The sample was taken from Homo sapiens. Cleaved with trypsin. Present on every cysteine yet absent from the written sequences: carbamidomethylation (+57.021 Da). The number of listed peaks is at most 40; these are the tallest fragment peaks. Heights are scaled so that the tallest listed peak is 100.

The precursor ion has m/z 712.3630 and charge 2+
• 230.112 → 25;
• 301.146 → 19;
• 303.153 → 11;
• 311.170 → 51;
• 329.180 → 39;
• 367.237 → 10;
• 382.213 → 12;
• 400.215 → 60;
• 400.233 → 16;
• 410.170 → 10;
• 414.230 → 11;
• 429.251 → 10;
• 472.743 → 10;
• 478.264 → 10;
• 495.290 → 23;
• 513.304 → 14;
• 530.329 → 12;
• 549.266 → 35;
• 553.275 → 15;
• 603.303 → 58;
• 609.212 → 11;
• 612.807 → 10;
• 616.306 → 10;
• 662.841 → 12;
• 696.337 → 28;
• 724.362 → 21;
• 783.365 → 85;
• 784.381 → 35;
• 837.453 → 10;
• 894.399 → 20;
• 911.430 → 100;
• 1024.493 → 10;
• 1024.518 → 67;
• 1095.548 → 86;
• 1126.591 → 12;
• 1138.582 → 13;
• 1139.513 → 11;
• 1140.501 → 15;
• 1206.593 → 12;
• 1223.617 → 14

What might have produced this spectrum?
* VTQAIQSFCLEK (prob. 99%)

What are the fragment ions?
549.266 y4 | 696.337 y5 | 783.365 y6 | 911.430 y7 | 1024.518 y8 | 1095.548 y9 | 1223.617 y10 | 662.841 y11++ | 329.180 b3 | 400.215 b4 | 513.304 b5 | 894.399 y7-NH3 | 1206.593 y10-NH3 | 603.303 y10-H2O++ | 311.170 b3-H2O | 382.213 b4-H2O | 495.290 b5-H2O | 230.112 int(TQ)

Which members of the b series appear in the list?
b3, b4 and b5.

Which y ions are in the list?
y4, y5, y6, y7, y8, y9, y10 and y11.

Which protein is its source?
Double-strand break repair protein MRE11 (MRE11, P49959), residues 328 to 339.

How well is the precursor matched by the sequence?
Calc. m/z 712.3661, error -4.4 ppm.